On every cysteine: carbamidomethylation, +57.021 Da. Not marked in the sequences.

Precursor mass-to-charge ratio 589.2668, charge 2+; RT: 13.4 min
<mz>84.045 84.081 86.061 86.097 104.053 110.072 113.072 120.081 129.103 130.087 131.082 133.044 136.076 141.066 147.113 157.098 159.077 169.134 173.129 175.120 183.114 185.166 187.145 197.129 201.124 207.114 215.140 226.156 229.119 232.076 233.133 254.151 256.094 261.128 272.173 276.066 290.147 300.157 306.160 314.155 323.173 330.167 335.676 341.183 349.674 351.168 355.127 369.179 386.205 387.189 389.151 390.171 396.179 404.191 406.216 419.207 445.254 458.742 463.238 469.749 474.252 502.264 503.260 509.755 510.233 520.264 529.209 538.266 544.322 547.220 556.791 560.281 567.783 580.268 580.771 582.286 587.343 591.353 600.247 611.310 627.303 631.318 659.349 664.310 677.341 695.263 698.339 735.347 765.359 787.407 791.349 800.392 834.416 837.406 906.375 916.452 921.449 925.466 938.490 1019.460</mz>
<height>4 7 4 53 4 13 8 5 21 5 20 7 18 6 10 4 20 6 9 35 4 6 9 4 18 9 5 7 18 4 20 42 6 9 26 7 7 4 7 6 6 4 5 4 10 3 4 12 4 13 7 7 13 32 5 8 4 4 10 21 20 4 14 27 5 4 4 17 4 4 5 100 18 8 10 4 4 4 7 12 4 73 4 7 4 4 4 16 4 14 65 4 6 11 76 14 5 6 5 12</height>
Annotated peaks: {"560.281": "y5", "906.375": "y8", "631.318": "y6", "791.349": "y7", "86.097": "L/I immonium", "254.151": "b3-H2O", "175.120": "y1", "404.191": "y3", "129.103": "internal GV-CO", "159.077": "b2", "131.082": "a2", "201.124": "internal LD-CO", "229.119": "internal LD", "503.260": "y4", "396.179": "y7++", "387.189": "b4", "1019.460": "y9", "369.179": "b4-H2O", "580.771": "parent-H2O++ 13C", "187.145": "internal TL-CO", "580.268": "parent-H2O++", "276.066": "internal DC", "290.147": "y2", "389.151": "internal LDC", "133.044": "C(cam) immonium", "600.247": "b6-H2O", "141.066": "b2-H2O", "510.233": "y9++", "215.140": "internal TL", "157.098": "internal GV", "547.220": "b5", "529.209": "b5-H2O", "330.167": "internal TLD", "232.076": "internal CA", "197.129": "internal TL-H2O"}
Interpretation: GTLDCAGVNDR (secure, 99%)
Calculated mass: 1176.5193 Da
Precursor error: -0.2 ppm
Intensity explained: 58%
Neutral mass: 1176.519 Da
Order not fixed by the main ion series: G1-T2
Probable co-eluting peptide: AFRDHALNPEHPAMR, charge 3, m/z 587.96; its peaks: y2 306.160, y4 474.252, y5 611.310, b5 627.303, b6 698.339, y7 837.406, b8 925.466

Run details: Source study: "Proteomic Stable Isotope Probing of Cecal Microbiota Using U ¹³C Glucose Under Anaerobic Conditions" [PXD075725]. Proteomic stable isotope probing was used to identify active members of mouse cecal microbiota that assimilate carbon from glucose. Cecal microbiota were incubated anaerobically in deoxygenated M9 medium with 100% U-13C glucose, and proteins were analysed by metaproteomics to measure 13C incorporation. Sample conditions: organism: mouse cecal microbiota; treatment: 100% U-13C glucose labelling; medium: deoxygenated M9 medium with 0.3 g/L sodium thioglycolate; setting: anaerobic incubation. Proteins were subjected to digestion with trypsin. The mass spectrometer used was Orbitrap Fusion Lumos, with HCD as the fragmentation method.